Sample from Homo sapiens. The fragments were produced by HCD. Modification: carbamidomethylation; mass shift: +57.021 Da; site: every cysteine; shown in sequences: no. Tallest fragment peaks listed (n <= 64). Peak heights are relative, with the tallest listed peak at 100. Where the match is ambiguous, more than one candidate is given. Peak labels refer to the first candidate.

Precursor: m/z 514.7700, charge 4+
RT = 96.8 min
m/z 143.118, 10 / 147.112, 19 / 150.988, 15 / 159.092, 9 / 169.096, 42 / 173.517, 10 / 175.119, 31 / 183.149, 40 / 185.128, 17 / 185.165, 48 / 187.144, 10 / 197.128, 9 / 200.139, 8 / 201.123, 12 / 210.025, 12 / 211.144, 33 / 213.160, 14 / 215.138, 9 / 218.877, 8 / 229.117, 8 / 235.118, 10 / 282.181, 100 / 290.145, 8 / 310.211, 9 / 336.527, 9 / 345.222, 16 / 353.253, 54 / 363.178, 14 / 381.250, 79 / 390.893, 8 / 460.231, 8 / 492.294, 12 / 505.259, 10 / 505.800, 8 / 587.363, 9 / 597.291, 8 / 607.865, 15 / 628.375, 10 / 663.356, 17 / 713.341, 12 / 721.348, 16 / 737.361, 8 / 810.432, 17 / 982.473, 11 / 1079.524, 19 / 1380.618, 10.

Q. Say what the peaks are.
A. 175.12 [y1 +R], 345.22 [y3 +AV], 492.29 [y4 +F], 663.36 [y6 +GN], 810.43 [y7 +F], 982.47 [y9 +GD], 1079.52 [y10 +P], 721.35 [y13++ +PQH], 211.14 [b2 +PL], 282.18 [b3 +A], 381.25 [b4 +V], 183.15 [a2], 353.25 [a4], 185.13 [internal-LA], 197.13 [internal-VP], 235.12 [internal-PH], 363.18 [internal-HPQ], 460.23 [internal-PHPQ], 597.29 [internal-PHPQH]

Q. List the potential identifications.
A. PLAVPHPQHPGDFGNFAVR
Est. probability: 0.99

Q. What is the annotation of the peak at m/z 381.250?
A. The peak at m/z 381.250 is b4: the first 4 residues (PLAV), charge 1+.

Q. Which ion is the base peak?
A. You are looking at b3 at m/z 282.181, which corresponds to the first 3 residues (PLA), charge 1+.

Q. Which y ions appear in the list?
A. y1, y3, y4, y6, y7, y9, y10 and y13.

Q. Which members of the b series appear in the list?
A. b2, b3 and b4.